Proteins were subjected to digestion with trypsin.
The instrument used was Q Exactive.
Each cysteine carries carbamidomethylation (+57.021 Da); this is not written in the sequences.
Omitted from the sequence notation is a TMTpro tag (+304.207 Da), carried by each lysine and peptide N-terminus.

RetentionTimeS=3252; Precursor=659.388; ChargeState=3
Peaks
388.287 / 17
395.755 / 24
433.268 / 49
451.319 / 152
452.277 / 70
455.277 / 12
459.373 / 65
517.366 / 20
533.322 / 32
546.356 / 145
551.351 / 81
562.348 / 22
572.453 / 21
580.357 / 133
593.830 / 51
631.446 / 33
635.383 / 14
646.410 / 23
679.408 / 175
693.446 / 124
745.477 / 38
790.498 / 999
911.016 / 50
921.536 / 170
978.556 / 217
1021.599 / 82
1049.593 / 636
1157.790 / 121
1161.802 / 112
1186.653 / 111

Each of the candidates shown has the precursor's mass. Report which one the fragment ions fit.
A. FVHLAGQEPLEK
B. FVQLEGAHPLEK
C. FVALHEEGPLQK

FVQLEGAHPLEK, candidate B. Matched b and y ions: 9 for A, 13 for B and 3 for C.

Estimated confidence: secure, 99%
Peak identities: 451.319: y1; 580.357: y2; 693.446: y3; 790.498: y4; 395.755: y4²⁺; 452.277: b1; 551.351: b2; 679.408: b3; 921.536: b5; 978.556: b6; 1049.593: b7; 1186.653: b8; 593.830: b8²⁺; 562.348: y2-H2O; 455.277: y5-H2O²⁺; 1021.599: a7